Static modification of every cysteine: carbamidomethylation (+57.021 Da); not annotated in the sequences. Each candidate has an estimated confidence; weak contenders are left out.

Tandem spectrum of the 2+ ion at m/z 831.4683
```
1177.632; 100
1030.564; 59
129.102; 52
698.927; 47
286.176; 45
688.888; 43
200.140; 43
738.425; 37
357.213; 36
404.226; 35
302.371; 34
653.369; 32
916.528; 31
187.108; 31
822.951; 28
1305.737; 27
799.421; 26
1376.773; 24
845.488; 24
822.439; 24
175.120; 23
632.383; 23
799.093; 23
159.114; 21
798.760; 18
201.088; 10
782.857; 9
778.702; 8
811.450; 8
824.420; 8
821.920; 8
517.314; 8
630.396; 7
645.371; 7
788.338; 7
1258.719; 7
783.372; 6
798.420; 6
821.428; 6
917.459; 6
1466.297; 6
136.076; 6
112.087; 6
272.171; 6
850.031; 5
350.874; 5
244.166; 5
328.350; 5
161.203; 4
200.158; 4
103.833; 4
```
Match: SVVAKFNASQLITQR, confident
Chemical formula: C73H124N22O22 | Mass error: -2.4 ppm | Intensity explained: 66% | Source protein: Prohibitin-2 (PHB2, Q99623) | Protein positions: 143-157 | Stretches of unproven order: S1-V2, S9-Q10, T13-Q14
Peaks accounted for: 112.087 R-NH3 immonium, 159.114 a2, 175.120 y1, 187.108 b2, 200.140 int. AK, 286.176 b3, 357.213 b4, 404.226 y3, 517.314 y4, 630.396 y5, 632.383 b6, 653.369 y11 2+, 688.888 y12 2+, 738.425 y13 2+, 822.951 precursor-NH3 2+, 845.488 y7, 916.528 y8, 1030.564 y9, 1177.632 y10, 1258.719 b12, 1305.737 y11, 1376.773 y12

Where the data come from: Sample: Homo sapiens. Sample conditions: material: cultured breast cancer cells. Protein cleavage by trypsin. Fragmentation used: HCD.